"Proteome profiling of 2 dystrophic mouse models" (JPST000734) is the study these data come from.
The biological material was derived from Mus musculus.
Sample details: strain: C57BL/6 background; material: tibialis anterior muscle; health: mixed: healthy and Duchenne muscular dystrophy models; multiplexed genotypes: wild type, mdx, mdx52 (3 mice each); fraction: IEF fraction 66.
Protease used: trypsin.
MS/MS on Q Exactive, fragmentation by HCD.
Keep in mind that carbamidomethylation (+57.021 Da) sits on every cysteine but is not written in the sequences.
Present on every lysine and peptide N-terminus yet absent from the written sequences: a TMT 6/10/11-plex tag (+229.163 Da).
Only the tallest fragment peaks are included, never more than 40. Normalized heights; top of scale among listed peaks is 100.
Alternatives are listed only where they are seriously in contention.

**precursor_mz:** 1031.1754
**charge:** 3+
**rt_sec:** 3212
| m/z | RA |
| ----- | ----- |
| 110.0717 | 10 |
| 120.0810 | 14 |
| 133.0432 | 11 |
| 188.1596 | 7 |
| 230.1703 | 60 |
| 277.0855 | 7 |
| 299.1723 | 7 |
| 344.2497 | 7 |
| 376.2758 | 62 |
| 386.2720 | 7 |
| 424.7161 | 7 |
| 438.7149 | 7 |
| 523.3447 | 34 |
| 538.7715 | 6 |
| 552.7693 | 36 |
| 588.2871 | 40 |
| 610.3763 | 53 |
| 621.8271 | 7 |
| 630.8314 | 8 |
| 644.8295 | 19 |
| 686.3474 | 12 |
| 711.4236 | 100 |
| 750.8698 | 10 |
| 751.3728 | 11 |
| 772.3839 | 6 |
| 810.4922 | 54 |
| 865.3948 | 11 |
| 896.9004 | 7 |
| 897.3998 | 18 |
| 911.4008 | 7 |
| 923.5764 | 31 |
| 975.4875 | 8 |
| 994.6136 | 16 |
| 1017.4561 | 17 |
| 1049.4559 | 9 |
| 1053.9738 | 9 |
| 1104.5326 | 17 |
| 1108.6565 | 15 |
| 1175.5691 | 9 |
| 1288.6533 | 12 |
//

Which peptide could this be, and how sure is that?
{"RECNSVEALM[Oxidation]ECCVNALVTSFK": "firm"}

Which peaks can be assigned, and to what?
mz,ion
376.2758,y1
523.3447,y2
610.3763,y3
711.4236,y4
810.4922,y5
923.5764,y6
994.6136,y7
1108.6565,y8
386.2720,b1
438.7149,b5^2+
975.4875,b6
1104.5326,b7
552.7693,b7^2+
1175.5691,b8
588.2871,b8^2+
1288.6533,b9
644.8295,b9^2+
1049.4559,b15^2+
277.0855,int. M[Oxidation]E
299.1723,int. NAL
120.0810,imm F
133.0432,imm C(cam)
230.1703,intact tag

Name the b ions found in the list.
b1, b5, b6, b7, b8, b9 and b15.

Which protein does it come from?
Cullin-5 (Cul5, Q9D5V5), residues 253 to 274.